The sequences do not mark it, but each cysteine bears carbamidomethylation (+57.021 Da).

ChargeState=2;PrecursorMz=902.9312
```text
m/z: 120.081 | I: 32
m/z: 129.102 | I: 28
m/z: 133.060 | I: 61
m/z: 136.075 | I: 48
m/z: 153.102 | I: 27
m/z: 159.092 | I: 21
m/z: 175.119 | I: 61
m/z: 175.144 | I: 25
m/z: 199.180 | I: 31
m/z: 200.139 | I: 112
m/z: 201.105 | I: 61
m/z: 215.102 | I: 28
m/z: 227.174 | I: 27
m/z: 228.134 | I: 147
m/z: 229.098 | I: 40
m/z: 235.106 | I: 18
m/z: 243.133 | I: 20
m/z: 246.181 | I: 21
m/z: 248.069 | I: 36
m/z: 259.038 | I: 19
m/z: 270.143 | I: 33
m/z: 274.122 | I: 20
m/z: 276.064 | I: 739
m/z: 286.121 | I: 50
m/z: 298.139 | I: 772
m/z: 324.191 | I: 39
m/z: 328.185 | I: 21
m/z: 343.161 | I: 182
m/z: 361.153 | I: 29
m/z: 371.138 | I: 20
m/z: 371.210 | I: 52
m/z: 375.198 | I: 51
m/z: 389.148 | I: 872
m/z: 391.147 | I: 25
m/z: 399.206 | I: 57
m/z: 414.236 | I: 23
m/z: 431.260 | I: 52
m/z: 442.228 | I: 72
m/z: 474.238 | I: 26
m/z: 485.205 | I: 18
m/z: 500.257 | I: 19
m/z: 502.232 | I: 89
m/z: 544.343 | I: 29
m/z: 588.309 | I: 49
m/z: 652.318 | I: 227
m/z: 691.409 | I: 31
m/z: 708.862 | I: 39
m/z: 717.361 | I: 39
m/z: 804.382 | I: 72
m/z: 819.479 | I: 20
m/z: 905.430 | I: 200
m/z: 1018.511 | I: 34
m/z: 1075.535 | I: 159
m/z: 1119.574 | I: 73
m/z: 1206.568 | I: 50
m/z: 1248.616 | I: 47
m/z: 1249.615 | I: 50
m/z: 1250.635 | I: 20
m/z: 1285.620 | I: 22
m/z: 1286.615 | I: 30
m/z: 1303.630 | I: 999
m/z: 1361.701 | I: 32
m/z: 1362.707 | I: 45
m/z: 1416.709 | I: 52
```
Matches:
  DCLLPMGITSENVAER (almost certain)
Modified residues: only the fixed ones; Chemical formula: C74H125N21O27S2; Precursor error: -0.9 ppm; Share of listed intensity explained: 67%; Bond coverage: 11 of 15; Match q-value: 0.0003; Precursor neutral mass: 1803.848 Da; Stretches of unproven order: D1-C2, S10-E11, N12-V13, A14-E15
Ion assignments:
- 175.119: y1
- 199.180: internal LL-CO
- 201.105: internal PM-CO
- 227.174: internal LL
- 229.098: internal PM
- 248.069: a2
- 274.122: internal CL
- 276.064: b2
- 286.121: internal PMG
- 343.161: internal ENV
- 361.153: a3
- 371.138: b3-H2O
- 375.198: y3
- 389.148: b3
- 399.206: internal LPMG
- 474.238: a4
- 500.257: internal PMGIT
- 502.232: b4
- 588.309: y5
- 652.318: y12^2
- 708.862: y13^2
- 804.382: y7
- 905.430: y8
- 1018.511: y9
- 1075.535: y10
- 1206.568: y11
- 1285.620: y12-H2O
- 1286.615: y12-H2O M+1
- 1303.630: y12
- 1416.709: y13

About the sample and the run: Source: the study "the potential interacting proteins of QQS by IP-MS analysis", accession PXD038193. The sample analysed here came from Arabidopsis thaliana. Sample conditions: material: anthers; time: flower stage 12-15; genotype: QQS overexpression (35S:QQS-Flag); extract: anti-FLAG immunoprecipitation. The proteins had been digested by trypsin. MS/MS on LTQ, fragmentation by HCD.